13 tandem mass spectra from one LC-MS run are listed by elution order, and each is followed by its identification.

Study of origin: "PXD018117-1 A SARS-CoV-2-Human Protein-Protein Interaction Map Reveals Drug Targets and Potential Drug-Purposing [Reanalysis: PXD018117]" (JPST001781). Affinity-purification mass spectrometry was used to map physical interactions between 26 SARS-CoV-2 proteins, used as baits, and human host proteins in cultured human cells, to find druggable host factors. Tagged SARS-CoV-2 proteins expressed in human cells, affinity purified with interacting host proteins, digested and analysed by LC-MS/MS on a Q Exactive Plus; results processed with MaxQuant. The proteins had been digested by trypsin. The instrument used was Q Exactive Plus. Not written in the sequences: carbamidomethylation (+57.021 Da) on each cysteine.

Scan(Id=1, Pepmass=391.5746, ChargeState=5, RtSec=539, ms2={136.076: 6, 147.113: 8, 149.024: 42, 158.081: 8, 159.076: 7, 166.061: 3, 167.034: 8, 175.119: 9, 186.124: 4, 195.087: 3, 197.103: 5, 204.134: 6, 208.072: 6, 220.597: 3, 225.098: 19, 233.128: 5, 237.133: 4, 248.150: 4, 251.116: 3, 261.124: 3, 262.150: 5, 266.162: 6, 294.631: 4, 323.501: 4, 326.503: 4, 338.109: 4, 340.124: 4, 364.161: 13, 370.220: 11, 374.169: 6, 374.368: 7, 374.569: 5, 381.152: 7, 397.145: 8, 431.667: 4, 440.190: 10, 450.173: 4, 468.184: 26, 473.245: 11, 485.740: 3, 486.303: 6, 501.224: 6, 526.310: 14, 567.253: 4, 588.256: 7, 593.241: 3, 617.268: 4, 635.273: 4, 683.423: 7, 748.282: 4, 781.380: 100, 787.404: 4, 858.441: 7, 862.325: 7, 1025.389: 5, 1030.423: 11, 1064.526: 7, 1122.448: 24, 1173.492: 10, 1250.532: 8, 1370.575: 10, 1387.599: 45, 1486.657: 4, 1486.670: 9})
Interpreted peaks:
mz,ion
147.113,y1
204.134,y2
364.161,y3
501.224,y4
251.116,y4^2
588.256,y5
294.631,y5^2
748.282,y6
862.325,y7
431.667,y7^2
1025.389,y8
1122.448,y9
1250.532,y10
1387.599,y11
1486.670,y12
374.169,y16^5
225.098,b2
340.124,b3
397.145,b4
468.184,b5
567.253,b6
186.124,y2-H2O
617.268,y10-NH3^2
1370.575,y11-NH3
450.173,b5-H2O
197.103,a2
440.190,a5
381.152,HDGA internal
136.076,immonium Y
374.368,y16^5 isotope
374.569,y16^5 2nd isotope
Hits:
* SHDGAVHKPYNCSHCGK | confident
Molecular formula: C80H120N28O26S2
Theoretical neutral mass: 1952.8370 Da

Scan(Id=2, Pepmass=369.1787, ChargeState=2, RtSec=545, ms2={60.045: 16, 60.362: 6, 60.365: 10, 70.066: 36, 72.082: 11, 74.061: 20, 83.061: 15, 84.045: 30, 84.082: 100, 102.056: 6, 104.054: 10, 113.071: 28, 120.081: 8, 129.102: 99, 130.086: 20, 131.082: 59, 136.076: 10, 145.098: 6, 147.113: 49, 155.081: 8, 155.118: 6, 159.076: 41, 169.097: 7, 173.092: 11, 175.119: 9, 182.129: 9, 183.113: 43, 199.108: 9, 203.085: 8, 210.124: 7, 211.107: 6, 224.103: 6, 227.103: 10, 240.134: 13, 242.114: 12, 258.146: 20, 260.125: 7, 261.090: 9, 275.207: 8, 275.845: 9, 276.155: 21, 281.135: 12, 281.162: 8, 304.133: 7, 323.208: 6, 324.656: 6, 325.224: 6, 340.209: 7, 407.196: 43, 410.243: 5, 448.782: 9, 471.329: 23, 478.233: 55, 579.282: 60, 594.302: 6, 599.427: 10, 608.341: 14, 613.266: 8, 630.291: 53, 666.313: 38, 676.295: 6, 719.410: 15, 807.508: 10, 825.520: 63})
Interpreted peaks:
mz,ion
147.113,y1
276.155,y2
407.196,y3
478.233,y4
579.282,y5
666.313,y6
159.076,b2
260.125,b3
129.102,y1-H2O
130.086,y1-NH3
258.146,y2-H2O
281.135,y5-H2O^2
324.656,y6-H2O^2
242.114,b3-H2O
131.082,a2
304.133,TAM internal
60.045,immonium S
74.061,immonium T
84.045,immonium E-H2O
84.082,immonium K-NH3
102.056,immonium E
104.054,immonium M
Hits:
* ASTAMEK | confident
Molecular formula: C29H52N8O12S
Theoretical neutral mass: 736.3425 Da

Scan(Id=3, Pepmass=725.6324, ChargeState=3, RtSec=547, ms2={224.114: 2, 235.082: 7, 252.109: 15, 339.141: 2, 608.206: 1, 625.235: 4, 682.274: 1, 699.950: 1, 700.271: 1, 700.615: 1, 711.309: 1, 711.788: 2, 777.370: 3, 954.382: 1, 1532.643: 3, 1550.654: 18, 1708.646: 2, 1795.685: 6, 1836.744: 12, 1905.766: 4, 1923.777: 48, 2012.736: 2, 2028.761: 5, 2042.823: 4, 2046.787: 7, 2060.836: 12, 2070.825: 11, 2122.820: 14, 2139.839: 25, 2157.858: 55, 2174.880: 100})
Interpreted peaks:
mz,ion
777.370,y6
711.309,y11^2
1550.654,y12
1836.744,y15
1923.777,y16
2060.836,y17
252.109,b2
339.141,b3
625.235,b6
2028.761,b17
1532.643,y12-H2O
1905.766,y16-H2O
2042.823,y17-H2O
235.082,b2-NH3
608.206,b6-NH3
1795.685,b15-NH3
224.114,a2
2174.880,parent
Hits:
* NHSGNDERDEEDEERESK | probable
Molecular formula: C82H127N29O41
Theoretical neutral mass: 2173.8744 Da

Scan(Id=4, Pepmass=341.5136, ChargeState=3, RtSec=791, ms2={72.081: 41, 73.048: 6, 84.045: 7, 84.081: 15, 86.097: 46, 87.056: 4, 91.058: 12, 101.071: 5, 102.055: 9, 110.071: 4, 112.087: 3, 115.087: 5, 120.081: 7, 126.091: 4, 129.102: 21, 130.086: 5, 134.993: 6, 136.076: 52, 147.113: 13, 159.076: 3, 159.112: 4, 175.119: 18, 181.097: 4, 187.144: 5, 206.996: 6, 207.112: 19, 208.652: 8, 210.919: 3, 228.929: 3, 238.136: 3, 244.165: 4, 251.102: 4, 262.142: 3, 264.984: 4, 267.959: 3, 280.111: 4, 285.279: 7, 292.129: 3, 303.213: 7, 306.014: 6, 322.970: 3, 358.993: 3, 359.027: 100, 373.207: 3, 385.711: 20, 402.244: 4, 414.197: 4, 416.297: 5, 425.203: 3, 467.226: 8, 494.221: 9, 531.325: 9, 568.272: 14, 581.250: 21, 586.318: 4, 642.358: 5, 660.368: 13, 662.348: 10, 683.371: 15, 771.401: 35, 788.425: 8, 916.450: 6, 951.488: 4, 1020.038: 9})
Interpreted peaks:
mz,ion
175.119,y1
303.213,y2
416.297,y3
208.652,y3^2
531.325,y4
660.368,y5
788.425,y6
951.488,y7
642.358,y5-H2O
771.401,y6-NH3
385.711,y6-H2O^2
207.112,a2
84.045,immonium E-H2O
84.081,immonium K-NH3
86.097,immonium L/I
101.071,immonium Q
102.055,immonium E
112.087,immonium R-NH3
136.076,immonium Y
Hits:
* AYQEDLKR | confident
Molecular formula: C44H71N13O15
Theoretical neutral mass: 1021.5193 Da

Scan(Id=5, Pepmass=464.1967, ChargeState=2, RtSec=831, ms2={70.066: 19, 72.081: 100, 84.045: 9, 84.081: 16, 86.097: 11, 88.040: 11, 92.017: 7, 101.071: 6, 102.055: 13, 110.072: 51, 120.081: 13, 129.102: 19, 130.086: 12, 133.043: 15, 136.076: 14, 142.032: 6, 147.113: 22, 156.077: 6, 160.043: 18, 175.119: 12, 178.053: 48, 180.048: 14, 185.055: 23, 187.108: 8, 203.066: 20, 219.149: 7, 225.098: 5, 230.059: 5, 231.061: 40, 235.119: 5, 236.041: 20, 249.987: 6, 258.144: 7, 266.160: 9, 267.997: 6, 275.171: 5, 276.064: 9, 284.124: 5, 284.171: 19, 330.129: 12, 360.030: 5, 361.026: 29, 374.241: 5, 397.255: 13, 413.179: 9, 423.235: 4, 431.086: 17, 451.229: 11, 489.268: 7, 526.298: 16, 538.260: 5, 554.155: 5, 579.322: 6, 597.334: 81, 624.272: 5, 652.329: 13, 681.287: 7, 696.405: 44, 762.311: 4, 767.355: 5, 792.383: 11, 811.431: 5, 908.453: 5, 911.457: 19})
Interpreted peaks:
mz,ion
147.113,y1
275.171,y2
374.241,y3
489.268,y4
652.329,y5
767.355,y6
276.064,b2
554.155,b4
129.102,y1-H2O
130.086,y1-NH3
258.144,y2-NH3
133.043,a1
72.081,immonium V
84.045,immonium Q-NH3
84.081,immonium K-NH3
88.040,immonium D
101.071,immonium Q
136.076,immonium Y
Hits:
* CDYDVQK | confident
Molecular formula: C38H58N10O15S
Theoretical neutral mass: 926.3804 Da

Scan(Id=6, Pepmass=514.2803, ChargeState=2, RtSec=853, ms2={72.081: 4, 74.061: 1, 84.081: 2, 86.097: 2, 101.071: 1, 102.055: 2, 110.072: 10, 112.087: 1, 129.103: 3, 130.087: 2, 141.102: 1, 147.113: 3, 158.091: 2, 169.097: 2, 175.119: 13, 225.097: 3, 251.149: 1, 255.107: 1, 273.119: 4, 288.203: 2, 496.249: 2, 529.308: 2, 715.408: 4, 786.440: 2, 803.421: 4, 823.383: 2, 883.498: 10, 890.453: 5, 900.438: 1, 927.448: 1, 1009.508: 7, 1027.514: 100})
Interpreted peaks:
mz,ion
147.113,y1
715.408,y7
786.440,y8
883.498,y9
129.103,y1-H2O
130.087,y1-NH3
84.081,immonium K-NH3
86.097,immonium L/I
101.071,immonium Q
Hits:
* GSPAAQAGLQK | probable
Molecular formula: C43H74N14O15
Theoretical neutral mass: 1026.5458 Da

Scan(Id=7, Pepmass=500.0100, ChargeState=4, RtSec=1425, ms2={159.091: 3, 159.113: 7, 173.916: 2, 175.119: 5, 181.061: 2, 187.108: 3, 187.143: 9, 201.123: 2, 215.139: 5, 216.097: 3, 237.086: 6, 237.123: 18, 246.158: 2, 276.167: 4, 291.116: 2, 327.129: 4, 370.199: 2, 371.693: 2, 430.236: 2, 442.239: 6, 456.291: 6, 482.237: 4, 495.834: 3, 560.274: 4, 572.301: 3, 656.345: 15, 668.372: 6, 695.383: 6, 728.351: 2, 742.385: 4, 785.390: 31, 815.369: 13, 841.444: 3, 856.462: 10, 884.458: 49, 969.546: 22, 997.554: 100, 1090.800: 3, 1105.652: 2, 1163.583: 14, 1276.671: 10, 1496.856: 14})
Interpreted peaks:
mz,ion
175.119,y1
276.167,y2
742.385,y6
371.693,y6^2
841.444,y7
1163.583,y10
1276.671,y11
695.383,y12^2
237.123,a2
Hits:
* TYQSQLIGQHVTHVETR | probable
Molecular formula: C86H137N27O28
Theoretical neutral mass: 1996.0126 Da

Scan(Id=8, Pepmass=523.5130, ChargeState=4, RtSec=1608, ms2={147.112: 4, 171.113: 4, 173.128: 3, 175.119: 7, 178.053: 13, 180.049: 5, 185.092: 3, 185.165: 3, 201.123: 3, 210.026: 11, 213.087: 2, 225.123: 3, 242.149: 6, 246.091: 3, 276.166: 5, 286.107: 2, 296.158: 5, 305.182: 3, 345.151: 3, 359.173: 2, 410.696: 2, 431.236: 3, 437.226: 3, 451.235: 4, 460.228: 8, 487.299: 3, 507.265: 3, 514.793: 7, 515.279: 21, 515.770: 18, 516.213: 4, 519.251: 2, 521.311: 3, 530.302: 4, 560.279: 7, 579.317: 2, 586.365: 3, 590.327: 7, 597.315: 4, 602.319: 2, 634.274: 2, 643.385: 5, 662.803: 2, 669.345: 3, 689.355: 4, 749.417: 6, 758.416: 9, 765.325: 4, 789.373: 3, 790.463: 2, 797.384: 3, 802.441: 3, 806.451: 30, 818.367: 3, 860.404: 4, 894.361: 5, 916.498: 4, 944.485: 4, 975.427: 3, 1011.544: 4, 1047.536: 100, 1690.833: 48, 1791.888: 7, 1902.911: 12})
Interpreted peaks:
mz,ion
175.119,y1
276.166,y2
519.251,y4
634.274,y5
765.325,y6
894.361,y7
516.213,y8^2
662.803,y11^2
797.384,y13^2
1690.833,y14
1791.888,y15
171.113,b2
1902.911,y16-H2O
590.327,b11-H2O^2
560.279,PPVHE internal
Hits:
* GLETPLRPPVHEMDNETR | confident
Molecular formula: C88H143N27O30S
Theoretical neutral mass: 2090.0215 Da

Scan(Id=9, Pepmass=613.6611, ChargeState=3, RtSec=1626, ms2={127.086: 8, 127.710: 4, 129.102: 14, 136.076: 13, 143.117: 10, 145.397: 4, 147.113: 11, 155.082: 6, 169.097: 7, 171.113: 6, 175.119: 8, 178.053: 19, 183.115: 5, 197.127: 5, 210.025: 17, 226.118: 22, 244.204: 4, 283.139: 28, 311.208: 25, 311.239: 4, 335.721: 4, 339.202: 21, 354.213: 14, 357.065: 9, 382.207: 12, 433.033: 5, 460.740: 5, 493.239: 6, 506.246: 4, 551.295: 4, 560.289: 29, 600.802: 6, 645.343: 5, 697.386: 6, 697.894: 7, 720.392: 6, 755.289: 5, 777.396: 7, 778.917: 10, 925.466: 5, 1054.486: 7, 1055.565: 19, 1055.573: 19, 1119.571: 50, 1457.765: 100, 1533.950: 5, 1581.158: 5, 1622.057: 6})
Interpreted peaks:
mz,ion
147.113,y1
1119.571,y9
560.289,y9^2
645.343,y11^2
1457.765,y13
778.917,y14^2
155.082,b2
283.139,b3
382.207,b4
129.102,y1-H2O
1055.573,y9-CH4SO
127.086,a2
354.213,a4
143.117,GL-CO internal
169.097,PA internal
171.113,GL internal
197.127,VP internal
226.118,PQ internal
339.202,PAGL internal
Hits:
* GPQVPAGLPM(ox)TEEQLKK | probable
Molecular formula: C80H135N21O26S
Theoretical neutral mass: 1837.9608 Da

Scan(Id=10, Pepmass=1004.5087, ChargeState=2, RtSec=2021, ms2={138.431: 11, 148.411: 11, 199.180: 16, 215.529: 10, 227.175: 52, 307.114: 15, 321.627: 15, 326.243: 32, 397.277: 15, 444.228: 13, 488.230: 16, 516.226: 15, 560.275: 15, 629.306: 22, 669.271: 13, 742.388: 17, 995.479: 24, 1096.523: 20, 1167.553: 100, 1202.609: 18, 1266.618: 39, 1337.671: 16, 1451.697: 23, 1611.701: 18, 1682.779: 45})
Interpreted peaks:
mz,ion
995.479,y9
1096.523,y10
1167.553,y11
1266.618,y12
1337.671,y13
1451.697,y15
1682.779,y17
227.175,b2
326.243,b3
397.277,b4
742.388,b8
199.180,a2
444.228,IVAC internal
Hits:
* IIVACGGAVATSTM(ox)AAEEIK | probable
Molecular formula: C84H146N22O30S2
Theoretical neutral mass: 2007.0017 Da

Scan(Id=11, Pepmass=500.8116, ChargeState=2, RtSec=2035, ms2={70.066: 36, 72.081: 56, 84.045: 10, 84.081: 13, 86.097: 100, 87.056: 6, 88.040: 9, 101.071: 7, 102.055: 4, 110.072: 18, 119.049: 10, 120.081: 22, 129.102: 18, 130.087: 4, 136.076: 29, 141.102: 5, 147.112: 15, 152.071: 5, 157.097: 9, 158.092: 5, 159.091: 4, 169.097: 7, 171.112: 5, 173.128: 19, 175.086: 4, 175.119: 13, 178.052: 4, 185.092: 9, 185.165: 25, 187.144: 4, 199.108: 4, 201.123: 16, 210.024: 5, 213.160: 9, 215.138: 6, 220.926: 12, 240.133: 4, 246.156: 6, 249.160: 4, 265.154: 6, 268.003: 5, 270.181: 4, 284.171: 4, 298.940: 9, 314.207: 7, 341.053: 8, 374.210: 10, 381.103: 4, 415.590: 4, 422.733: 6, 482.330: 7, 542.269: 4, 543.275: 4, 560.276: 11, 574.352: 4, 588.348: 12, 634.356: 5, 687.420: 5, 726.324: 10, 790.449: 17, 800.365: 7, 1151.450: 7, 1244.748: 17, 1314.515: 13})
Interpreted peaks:
mz,ion
175.119,y1
246.156,y2
374.210,y4
588.348,y6
687.420,y7
201.123,b2
314.207,b3
158.092,y1-NH3
173.128,a2
72.081,immonium V
86.097,immonium L/I
Hits:
* SLLVLTGAAR | confident
Molecular formula: C44H81N13O13
Theoretical neutral mass: 999.6077 Da

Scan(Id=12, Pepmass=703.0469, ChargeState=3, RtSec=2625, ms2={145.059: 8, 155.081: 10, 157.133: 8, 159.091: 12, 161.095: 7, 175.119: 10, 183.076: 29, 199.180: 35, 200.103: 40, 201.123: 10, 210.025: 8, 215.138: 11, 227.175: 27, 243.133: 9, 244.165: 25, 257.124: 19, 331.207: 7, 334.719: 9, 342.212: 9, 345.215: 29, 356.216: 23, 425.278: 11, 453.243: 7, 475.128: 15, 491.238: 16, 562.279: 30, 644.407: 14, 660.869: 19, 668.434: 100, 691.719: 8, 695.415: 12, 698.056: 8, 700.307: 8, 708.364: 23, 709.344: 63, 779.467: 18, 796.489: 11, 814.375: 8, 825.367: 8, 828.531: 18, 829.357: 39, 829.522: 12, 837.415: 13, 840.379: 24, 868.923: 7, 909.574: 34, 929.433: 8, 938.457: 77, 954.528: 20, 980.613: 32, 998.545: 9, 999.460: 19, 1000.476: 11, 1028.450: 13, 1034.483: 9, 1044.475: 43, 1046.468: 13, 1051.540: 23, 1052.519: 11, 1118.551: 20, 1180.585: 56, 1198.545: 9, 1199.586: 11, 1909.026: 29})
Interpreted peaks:
mz,ion
244.165,y2
345.215,y3
668.434,y6
334.719,y6^2
796.489,y7
909.574,y8
980.613,y9
954.528,y18^2
200.103,b2
453.243,b5
1028.450,b10
1198.545,b12
779.467,y7-NH3
660.869,y12-NH3^2
183.076,b2-NH3
425.278,PLLT internal
Hits:
* AQPGVSETEEVALQPLLTPK | probable
Molecular formula: C93H155N23O32
Theoretical neutral mass: 2106.1208 Da

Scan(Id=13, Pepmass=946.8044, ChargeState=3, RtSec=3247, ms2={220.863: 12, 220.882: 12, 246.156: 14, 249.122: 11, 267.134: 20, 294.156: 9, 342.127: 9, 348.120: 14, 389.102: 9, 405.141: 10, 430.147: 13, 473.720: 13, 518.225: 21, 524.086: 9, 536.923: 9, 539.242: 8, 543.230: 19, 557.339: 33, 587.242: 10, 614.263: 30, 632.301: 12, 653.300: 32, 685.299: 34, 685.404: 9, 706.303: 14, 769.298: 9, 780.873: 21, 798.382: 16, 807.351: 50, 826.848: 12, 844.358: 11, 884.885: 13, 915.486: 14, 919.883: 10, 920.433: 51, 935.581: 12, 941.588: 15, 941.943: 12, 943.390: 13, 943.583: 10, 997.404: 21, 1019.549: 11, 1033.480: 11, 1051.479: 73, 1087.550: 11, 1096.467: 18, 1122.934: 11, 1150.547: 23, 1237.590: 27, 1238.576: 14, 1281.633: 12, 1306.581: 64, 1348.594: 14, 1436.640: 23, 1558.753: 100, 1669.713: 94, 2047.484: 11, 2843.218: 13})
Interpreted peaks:
mz,ion
246.156,y2
557.339,y5
685.404,y6
915.486,y8
1087.550,y10
1348.594,y12
1558.753,y14
1150.547,b10-NH3
Hits:
* EWQPDEIIVGLPLNM(ox)DGTEQPLTAR | probable
Molecular formula: C124H196N32O42S
Theoretical neutral mass: 2837.3906 Da